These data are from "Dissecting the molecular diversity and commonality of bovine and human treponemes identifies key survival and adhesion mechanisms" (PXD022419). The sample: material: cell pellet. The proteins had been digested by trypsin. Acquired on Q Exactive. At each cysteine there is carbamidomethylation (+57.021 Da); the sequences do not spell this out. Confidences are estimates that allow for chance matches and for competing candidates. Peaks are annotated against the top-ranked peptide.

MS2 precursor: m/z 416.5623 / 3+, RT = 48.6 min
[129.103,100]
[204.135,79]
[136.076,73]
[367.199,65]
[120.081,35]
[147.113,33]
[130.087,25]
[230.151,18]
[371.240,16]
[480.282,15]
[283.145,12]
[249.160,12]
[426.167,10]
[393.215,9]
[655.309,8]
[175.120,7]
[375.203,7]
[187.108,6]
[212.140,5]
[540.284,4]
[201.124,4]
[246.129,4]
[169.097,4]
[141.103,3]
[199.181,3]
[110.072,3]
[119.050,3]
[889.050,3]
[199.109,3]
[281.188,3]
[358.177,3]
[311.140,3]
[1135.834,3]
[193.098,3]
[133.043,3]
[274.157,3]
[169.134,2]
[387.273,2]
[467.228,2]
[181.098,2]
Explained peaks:
147.113 → y1 +K
204.135 → y2 +G
367.199 → y3 +Y
480.282 → y4 +I
230.151 → b2 +TK
393.215 → b3 +Y
540.284 → b4 +F
655.309 → b5 +D
129.103 → y1-H2O
130.087 → y1-NH3
187.108 → y2-NH3
212.140 → b2-H2O
375.203 → b3-H2O
283.145 → int(YF-CO)
311.140 → int(YF)
426.167 → int(YFD)
120.081 → immonium F
136.076 → immonium Y
Putative peptide: TKYFDIIYGK, 99%
PTMs: none
Chemical formula: C61H90N12O16
Precursor mass error: +4.2 ppm
Share of listed intensity explained: 85%
Backbone bonds with an ion: 8 of 9
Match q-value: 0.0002
Order not shown by the fragments: T1-K2